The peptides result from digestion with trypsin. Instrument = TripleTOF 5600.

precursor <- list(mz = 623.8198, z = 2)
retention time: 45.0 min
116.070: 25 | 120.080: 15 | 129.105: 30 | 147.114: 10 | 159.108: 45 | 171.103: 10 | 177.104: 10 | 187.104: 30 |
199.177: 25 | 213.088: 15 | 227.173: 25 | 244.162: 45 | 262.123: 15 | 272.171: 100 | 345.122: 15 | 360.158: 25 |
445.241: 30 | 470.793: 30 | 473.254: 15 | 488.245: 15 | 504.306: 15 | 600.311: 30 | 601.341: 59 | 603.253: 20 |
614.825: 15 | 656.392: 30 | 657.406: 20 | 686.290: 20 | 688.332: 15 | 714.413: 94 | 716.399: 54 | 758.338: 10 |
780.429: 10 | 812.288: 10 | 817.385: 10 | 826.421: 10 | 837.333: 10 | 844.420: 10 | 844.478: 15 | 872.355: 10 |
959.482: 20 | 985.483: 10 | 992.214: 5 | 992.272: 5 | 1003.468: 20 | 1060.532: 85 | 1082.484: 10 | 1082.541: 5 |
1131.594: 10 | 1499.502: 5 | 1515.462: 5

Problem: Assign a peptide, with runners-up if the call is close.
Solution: SVTDQPDFLKP, confident

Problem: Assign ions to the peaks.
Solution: 116.07 y1, 120.08 imm F, 244.16 y2, 601.34 y5-H2O, 614.83 p-H2O 2+, 716.40 y6, 959.48 y8, 1003.47 b9, 1060.53 y9

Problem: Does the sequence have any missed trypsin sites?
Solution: No missed sites.

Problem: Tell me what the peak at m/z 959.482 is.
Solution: Identity of m/z 959.482: y8 - the last 8 residues (DQPDFLKP), charge 1+.

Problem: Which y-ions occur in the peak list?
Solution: y1, y2, y6, y8 and y9.

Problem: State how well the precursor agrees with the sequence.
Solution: Error in ppm: +0.7 (calculated m/z 623.8193).